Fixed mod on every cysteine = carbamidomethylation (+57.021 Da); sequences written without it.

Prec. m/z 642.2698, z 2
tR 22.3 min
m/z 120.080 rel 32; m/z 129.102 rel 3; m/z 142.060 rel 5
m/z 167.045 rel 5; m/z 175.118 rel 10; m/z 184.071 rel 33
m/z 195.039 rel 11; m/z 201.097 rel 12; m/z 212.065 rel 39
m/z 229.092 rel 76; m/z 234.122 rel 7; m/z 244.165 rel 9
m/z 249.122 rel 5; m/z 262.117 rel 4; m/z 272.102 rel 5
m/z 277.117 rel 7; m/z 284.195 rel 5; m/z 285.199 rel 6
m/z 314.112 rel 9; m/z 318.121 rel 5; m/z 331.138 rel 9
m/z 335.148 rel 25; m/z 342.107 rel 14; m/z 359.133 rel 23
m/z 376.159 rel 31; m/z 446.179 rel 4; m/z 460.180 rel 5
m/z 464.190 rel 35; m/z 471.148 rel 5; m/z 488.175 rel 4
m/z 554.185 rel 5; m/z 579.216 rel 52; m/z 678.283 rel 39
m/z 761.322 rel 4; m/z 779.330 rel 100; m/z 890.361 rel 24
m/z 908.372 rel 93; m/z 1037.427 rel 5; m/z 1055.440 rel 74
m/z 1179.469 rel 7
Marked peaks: {"175.12": "y1 +R", "335.15": "y2 +C", "579.22": "y4 +ED", "678.28": "y5 +V", "779.33": "y6 +T", "908.37": "y7 +E", "1055.44": "y8 +F", "229.09": "b2 +NN", "376.16": "b3 +F", "318.12": "y2-NH3", "761.32": "y6-H2O", "890.36": "y7-H2O", "446.18": "y7-NH3++", "1037.43": "y8-H2O", "212.07": "b2-NH3", "359.13": "b3-NH3", "488.18": "b4-NH3", "201.10": "a2", "234.12": "internal NF-CO", "249.12": "internal FE-CO", "262.12": "internal NF", "277.12": "internal FE", "120.08": "imm F"}
Peptide candidates:
1) NNFETVEDCR 0.95
Modified residues: only the fixed ones
Elemental formula: C51H78N16O21S
Calculated mass: 1282.5248 Da
Precursor mass error: +0.2 ppm
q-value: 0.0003
Source protein: Actinia tenebrosa protease inhibitors (A0A6P8HC43)
Observed mass: 1282.525 Da

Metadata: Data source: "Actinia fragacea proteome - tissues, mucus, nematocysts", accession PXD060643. Sample organism: Actinia fragacea. Digested with trypsin. The experiment used Q Exactive HF as its mass spectrometer.